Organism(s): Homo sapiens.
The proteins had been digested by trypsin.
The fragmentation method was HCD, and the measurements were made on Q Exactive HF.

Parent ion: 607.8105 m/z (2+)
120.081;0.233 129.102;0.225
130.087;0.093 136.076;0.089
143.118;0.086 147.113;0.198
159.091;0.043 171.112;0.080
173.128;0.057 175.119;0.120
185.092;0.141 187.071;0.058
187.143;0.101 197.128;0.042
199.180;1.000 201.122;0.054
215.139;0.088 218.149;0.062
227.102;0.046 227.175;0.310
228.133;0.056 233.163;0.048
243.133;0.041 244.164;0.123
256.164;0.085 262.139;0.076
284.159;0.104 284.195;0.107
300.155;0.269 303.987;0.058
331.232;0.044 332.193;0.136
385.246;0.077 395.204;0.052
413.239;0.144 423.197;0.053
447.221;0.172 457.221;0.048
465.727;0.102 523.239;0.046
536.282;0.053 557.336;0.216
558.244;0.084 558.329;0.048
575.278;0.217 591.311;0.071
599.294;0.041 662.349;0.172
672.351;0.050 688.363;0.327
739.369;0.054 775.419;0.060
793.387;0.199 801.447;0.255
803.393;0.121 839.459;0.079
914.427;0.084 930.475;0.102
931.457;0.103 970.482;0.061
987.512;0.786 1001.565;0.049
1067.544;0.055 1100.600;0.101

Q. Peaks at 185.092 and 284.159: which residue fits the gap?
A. A difference of 99.067 is observed; it matches valine (V), residue mass 99.068.

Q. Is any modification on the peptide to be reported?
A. Yes; acetylation on the N-terminus.

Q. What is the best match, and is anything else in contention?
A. (+42.01)-AAVQMDPELAK - confident, 99%

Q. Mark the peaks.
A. y1-H2O+ (129.102); y1-NH3+ (130.087); y1+ (147.113); b2+ (185.092); y2-NH3+ (201.122); y2+ (218.149); a3+ (256.164); b3+ (284.159); y3+ (331.232); y8-H2O++ (457.221); y5+ (557.336); p-NH3++ (599.294); y6+ (672.351); y7+ (803.393); y8-NH3+ (914.427); y8+ (931.457)

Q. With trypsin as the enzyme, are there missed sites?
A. None were missed.